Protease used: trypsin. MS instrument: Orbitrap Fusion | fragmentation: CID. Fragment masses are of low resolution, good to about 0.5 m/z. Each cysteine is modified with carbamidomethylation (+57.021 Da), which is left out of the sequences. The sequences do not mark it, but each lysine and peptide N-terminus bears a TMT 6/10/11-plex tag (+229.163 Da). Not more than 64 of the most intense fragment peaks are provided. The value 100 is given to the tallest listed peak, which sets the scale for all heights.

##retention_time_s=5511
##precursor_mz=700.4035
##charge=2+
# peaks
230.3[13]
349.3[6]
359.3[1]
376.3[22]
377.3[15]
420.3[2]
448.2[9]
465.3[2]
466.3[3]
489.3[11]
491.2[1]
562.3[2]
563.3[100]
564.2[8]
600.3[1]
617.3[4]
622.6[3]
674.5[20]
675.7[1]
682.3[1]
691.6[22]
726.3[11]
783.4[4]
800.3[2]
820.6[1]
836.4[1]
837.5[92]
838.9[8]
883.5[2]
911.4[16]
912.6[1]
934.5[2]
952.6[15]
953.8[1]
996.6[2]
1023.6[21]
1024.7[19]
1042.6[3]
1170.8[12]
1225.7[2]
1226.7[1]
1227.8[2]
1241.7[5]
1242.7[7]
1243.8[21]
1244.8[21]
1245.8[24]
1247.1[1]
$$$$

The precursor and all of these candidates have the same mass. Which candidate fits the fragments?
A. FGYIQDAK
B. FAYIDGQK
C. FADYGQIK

The answer is C, FADYGQIK.

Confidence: 99%
Ion assignments:
349.3 → a1
376.3 → y1
377.3 → b1
420.3 → a2
448.2 → b2
489.3 → y2
563.3 → b3
564.2 → b3 iso1
617.3 → y3
674.5 → y4
691.6 → precursor-H2O^2+
726.3 → b4
783.4 → b5
837.5 → y5
883.5 → a6
911.4 → b6
934.5 → y6-H2O
952.6 → y6
1023.6 → y7